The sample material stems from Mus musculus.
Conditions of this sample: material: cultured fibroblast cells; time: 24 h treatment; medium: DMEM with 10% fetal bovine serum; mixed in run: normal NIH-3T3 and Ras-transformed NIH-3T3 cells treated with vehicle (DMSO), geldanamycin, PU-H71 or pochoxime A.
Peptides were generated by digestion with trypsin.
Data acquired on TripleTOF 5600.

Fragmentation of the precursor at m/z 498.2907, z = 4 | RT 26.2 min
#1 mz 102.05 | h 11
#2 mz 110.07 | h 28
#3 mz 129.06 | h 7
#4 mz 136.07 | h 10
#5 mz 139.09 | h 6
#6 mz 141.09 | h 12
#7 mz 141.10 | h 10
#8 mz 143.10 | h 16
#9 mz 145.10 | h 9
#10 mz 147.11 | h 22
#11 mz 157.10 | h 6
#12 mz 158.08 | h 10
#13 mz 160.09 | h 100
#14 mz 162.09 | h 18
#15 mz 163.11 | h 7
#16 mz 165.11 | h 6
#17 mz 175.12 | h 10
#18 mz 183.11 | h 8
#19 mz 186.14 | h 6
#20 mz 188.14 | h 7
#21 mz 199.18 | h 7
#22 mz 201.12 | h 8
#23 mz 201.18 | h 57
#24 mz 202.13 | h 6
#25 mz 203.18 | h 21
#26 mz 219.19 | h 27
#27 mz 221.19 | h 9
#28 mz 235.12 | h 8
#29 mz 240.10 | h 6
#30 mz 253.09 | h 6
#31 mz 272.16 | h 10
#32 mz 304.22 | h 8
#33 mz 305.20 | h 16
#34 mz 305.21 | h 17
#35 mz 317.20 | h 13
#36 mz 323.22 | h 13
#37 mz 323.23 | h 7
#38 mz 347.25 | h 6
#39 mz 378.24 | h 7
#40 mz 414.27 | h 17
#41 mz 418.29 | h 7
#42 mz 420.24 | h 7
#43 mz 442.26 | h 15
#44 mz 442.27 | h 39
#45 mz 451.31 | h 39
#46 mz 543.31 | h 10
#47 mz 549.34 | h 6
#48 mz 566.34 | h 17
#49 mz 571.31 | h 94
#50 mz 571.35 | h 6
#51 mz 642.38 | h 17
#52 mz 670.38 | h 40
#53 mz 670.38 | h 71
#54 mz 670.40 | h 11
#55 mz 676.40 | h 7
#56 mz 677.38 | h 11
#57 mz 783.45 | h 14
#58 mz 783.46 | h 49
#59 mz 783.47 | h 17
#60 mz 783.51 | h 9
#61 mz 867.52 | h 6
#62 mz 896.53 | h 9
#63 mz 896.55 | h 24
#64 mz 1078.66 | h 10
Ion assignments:
ion	m/z
y1	451.31
y2	566.34
b1	442.27
b2	571.31
b3	670.38
b4	783.46
b5	896.55
y3-H2O	676.40
y3-NH3	677.38
b7-H2O	1078.66
a1	414.27
a2	543.31
a3	642.38
int(ISA)	272.16
Imm-H	110.07
tag ion	305.21
Hits:
1) [+304.2054]-HEVLLISAEQDK[+304.2054] (0.99)
Modifications: an iTRAQ 8-plex tag on the N-terminus and an iTRAQ 8-plex tag on K12
Molecular formula: C74[13C]14H148N22[15N]2O27
Explained intensity: 41%
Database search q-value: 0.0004
Source protein: Vigilin (Hdlbp, Q8VDJ3)
Protein positions: 210-221
Species: Mus musculus
Order taken from the database: I6-Q10